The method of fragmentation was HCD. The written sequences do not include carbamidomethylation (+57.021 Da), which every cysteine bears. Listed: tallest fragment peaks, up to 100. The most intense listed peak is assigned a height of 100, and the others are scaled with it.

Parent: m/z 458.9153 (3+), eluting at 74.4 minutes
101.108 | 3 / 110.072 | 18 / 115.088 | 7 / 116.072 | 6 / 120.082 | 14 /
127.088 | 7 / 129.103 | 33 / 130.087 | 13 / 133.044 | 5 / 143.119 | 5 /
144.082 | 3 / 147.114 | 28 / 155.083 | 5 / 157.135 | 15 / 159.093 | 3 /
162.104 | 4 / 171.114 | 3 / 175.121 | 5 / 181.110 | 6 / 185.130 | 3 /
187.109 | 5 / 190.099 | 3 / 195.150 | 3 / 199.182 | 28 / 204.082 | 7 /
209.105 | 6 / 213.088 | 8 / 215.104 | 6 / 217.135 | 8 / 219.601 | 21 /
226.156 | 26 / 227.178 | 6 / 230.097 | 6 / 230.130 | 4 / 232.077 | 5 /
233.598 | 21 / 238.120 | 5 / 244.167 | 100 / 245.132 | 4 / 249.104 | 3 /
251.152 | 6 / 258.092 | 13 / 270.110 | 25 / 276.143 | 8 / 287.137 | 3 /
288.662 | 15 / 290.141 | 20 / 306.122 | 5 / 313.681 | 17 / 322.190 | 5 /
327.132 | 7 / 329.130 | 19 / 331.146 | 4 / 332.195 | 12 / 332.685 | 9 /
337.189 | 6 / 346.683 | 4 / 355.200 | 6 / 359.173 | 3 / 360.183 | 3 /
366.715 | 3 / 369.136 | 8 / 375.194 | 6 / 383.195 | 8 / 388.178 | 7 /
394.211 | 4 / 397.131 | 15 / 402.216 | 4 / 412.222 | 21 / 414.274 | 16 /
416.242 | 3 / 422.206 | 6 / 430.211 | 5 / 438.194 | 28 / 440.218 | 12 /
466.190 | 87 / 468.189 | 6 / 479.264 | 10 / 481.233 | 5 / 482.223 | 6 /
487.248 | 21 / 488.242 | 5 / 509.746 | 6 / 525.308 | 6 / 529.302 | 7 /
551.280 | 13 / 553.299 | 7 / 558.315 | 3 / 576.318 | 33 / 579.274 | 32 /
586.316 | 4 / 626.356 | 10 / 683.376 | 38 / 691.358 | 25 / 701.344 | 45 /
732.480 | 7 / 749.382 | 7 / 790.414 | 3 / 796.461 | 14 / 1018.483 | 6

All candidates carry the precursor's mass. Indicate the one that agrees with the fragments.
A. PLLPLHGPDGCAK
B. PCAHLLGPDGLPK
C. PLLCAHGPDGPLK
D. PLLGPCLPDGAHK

The answer is B.

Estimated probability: 0.99
Interpreted peaks: y1 +K at 147.114, y2 +P at 244.167, y4 +GL at 414.274, y5 +D at 529.302, y6 +P at 626.356, y6^2 at 313.681, y7 +G at 683.376, y8 +L at 796.461, b2 +PC at 258.092, b3 +A at 329.130, b4 +H at 466.190, b4^2 at 233.598, b5 +L at 579.274, b5^2 at 290.141, b6^2 +L at 346.683, b7 +G at 749.382, b7^2 at 375.194, b9^2 +PD at 481.233, b10 +G at 1018.483, b10^2 at 509.746, y1-H2O at 129.103, y1-NH3 at 130.087, y2-H2O at 226.156, a2 at 230.097, a4 at 438.194, a5 at 551.280, int(GP-CO) at 127.088, int(LG-CO) at 143.119, int(GP) at 155.083, int(LG) at 171.114, int(AH-CO) at 181.110, int(LL-CO) at 199.182, int(CA-CO) at 204.082, int(AH) at 209.105, int(PD) at 213.088, int(LL) at 227.178, int(CA) at 232.077, int(HL) at 251.152, int(GPD) at 270.110, int(AHL) at 322.190, int(GPDG) at 327.132, int(CAH) at 369.136, int(LGPD) at 383.195, int(CAHL) at 482.223, Imm-K at 101.108, Imm-H at 110.072, Imm-C(cam) at 133.044